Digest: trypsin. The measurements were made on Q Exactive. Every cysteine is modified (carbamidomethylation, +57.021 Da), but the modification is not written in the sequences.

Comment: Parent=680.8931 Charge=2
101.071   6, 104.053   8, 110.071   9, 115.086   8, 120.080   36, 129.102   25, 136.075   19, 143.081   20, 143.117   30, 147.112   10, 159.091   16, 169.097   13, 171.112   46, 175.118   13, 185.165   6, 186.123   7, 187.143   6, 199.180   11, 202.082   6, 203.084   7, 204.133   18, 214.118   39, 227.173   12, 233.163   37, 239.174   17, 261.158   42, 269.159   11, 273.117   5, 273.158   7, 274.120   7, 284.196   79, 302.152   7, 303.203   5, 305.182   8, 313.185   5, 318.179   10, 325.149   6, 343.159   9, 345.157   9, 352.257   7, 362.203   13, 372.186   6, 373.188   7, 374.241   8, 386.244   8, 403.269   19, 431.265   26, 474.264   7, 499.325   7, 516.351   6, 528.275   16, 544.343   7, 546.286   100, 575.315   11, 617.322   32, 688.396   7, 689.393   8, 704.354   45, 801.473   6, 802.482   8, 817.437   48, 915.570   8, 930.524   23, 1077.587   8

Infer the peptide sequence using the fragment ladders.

Given a precursor m/z of 680.8931 and a charge of 2+, the neutral mass equals 1359.772 Da.

Reading the y ions from the C-terminus, with water plus a proton (19.018) as the start:
y1 147.112: +128.094 = K
y2 204.133: +57.021 = G
y3 305.182: +101.049 = T
y4 362.203: +57.021 = G
y6 546.286: +184.083 = a gap that fits P + S (order open)
y7 617.322: +71.036 = A
y8 704.354: +87.032 = S
y9 817.437: +113.083 = L/I
y10 930.524: +113.087 = L/I
y11 1077.587: +147.063 = F
Remaining mass between the last y ion and MH+: 283.19 = residues left unassigned

b series read N-terminus first; origin at a proton (1.007):
b2 171.112: +170.105 = a gap that fits A + V, or G + L/I (order open)
b3 284.196: +113.084 = L/I
b4 431.265: +147.069 = F
b5 544.343: +113.078 = L/I

Result: (170.105 Da)LFLLSA(184.083 Da)GTGK, incomplete where a mass is shown. L is written for L/I.

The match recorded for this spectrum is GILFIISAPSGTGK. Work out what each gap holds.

- GI: calculated 170.106, observed 170.105
- PS: calculated 184.085, observed 184.083
The peptide's calculated mass is 1359.776 Da.

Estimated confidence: 99%
Labelled peaks:
* 120.080 = imm F
* 129.102 = y1-H2O
* 143.117 = a2
* 147.112 = y1
* 169.097 = internal AP
* 171.112 = b2
* 186.123 = y2-H2O
* 199.180 = internal IL-CO
* 204.133 = y2
* 227.173 = internal IL
* 233.163 = internal LF-CO
* 261.158 = internal LF
* 284.196 = b3
* 305.182 = y3
* 343.159 = internal SAPS
* 362.203 = y4
* 374.241 = internal ILF
* 403.269 = a4
* 431.265 = b4
* 516.351 = a5
* 528.275 = y6-H2O
* 544.343 = b5
* 546.286 = y6
* 617.322 = y7
* 704.354 = y8
* 817.437 = y9
* 930.524 = y10
* 1077.587 = y11
Looks chimeric with: AAAMVLIITGNVGK, 2+, precursor 679.39. Ions: b2 143.081, b3 214.118, y3 303.203, b4 345.157, y5 474.264, y6 575.315, y7 688.396, y8 801.473